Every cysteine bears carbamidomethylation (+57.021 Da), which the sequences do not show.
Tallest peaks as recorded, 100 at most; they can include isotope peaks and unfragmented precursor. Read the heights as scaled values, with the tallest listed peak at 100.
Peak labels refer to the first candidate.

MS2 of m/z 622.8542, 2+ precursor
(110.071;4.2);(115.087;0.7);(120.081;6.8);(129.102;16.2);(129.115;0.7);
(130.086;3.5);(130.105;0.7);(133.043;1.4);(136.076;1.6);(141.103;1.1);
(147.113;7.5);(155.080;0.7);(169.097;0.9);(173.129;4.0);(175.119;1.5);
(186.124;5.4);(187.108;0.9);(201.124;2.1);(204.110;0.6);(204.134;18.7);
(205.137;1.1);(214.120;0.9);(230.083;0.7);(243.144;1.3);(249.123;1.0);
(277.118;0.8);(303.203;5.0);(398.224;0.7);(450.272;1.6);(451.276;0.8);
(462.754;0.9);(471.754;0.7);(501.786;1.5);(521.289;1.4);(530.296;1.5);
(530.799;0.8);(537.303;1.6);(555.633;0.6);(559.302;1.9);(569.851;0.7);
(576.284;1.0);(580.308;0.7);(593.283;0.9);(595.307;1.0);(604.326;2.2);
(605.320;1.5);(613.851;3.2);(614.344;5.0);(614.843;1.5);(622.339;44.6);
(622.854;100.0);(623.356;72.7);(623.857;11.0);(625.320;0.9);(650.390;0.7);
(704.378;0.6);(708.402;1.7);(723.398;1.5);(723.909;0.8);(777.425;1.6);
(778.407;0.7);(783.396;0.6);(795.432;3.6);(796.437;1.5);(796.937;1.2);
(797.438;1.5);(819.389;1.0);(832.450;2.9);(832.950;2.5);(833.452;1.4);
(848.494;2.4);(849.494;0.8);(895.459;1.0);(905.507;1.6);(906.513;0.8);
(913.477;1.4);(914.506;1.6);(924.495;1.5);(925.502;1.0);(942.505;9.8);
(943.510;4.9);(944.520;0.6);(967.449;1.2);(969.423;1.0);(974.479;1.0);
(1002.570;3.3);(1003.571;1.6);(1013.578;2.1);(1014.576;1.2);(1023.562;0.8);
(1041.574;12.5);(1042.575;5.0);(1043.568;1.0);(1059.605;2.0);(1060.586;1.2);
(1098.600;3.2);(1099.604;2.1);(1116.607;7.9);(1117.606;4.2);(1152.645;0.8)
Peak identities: {"120.081": "imm F", "129.102": "y(1)-H2O", "130.086": "y(1)-NH3", "130.105": "y(1)-H2O isotope", "147.113": "y(1)", "155.080": "int(GP)", "169.097": "b(2)-NH3", "173.129": "int(LS-CO)", "186.124": "b(2)", "187.108": "y(2)-NH3", "201.124": "int(LS)", "204.134": "y(2)", "205.137": "y(2) isotope", "243.144": "b(3)", "303.203": "y(3)", "398.224": "b(9)++", "450.272": "y(4)", "451.276": "y(4) isotope", "462.754": "b(10)-H2O++", "471.754": "b(10)++", "501.786": "y(10)++", "521.289": "b(11)++", "530.296": "y(11)++", "530.799": "y(11)++ isotope", "537.303": "y(5)", "613.851": "p-H2O++", "614.344": "p-NH3++", "614.843": "p-NH3++ isotope", "622.854": "p++", "623.356": "p++ isotope", "623.857": "p++ 2nd isotope", "650.390": "y(6)", "708.402": "b(8)", "777.425": "b(9)-H2O", "778.407": "b(9)-NH3", "795.432": "b(9)", "796.437": "b(9) isotope", "797.438": "b(9) 2nd isotope", "848.494": "y(8)", "849.494": "y(8) isotope", "905.507": "y(9)", "906.513": "y(9) isotope", "914.506": "a(10)", "924.495": "b(10)-H2O", "925.502": "b(10)-H2O isotope", "942.505": "b(10)", "943.510": "b(10) isotope", "944.520": "b(10) 2nd isotope", "1002.570": "y(10)", "1003.571": "y(10) isotope", "1013.578": "a(11)", "1014.576": "a(11) isotope", "1023.562": "b(11)-H2O", "1041.574": "b(11)", "1042.575": "b(11) isotope", "1098.600": "b(12)", "1099.604": "b(12) isotope", "1116.607": "y(12)", "1117.606": "y(12) isotope"}
Best hit: KGGPGPTLSFVGK (prob. 99%)
Calculated monoisotopic mass: 1243.6925 Da; Bonds covered: 11 of 12; Measured neutral mass: 1243.694 Da

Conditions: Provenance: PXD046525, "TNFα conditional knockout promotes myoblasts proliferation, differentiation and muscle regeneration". Material from Mus musculus was analysed. Experimental condition: material: primary myoblasts; genotype: floxed control (Tnf flox); time: 2 days differentiation; extract: nuclear protein fraction. Protease: trypsin. MS/MS on Orbitrap Exploris 480, fragmentation by HCD.